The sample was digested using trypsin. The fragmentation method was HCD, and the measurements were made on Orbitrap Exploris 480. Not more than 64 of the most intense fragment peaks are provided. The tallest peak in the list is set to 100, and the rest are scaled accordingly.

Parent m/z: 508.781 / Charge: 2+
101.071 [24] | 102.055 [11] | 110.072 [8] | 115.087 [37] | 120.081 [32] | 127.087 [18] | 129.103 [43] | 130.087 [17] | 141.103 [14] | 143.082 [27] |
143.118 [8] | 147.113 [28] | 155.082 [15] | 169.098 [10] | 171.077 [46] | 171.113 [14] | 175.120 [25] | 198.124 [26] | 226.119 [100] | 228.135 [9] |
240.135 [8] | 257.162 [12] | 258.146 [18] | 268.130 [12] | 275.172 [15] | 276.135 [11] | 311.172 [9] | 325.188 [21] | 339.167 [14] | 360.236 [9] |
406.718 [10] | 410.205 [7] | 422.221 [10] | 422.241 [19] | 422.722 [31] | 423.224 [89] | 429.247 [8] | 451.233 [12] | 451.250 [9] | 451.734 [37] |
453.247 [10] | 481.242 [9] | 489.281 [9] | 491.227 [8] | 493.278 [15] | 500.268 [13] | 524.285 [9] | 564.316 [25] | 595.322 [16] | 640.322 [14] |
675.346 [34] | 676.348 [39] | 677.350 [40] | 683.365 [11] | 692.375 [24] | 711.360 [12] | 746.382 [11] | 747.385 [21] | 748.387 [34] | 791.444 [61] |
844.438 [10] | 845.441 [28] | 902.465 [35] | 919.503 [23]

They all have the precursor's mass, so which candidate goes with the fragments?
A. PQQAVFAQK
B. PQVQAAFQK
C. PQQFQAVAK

B, PQVQAAFQK. Matched b and y ion counts: 7 for A, 13 for B and 4 for C.

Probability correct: 0.99
Assigned peaks: 147.113 = y1, 275.172 = y2, 422.241 = y3, 493.278 = y4, 564.316 = y5, 692.375 = y6, 791.444 = y7, 919.503 = y8, 226.119 = b2, 325.188 = b3, 453.247 = b4, 524.285 = b5, 595.322 = b6, 129.103 = y1-18, 130.087 = y1-17, 257.162 = y2-18, 258.146 = y2-17, 675.346 = y6-17, 198.124 = a2, 500.268 = p-17^2+, 115.087 = int(AA-28), 143.082 = int(AA), 228.135 = int(QV), 276.135 = int(FQ), 101.071 = imm. Q, 120.081 = imm. F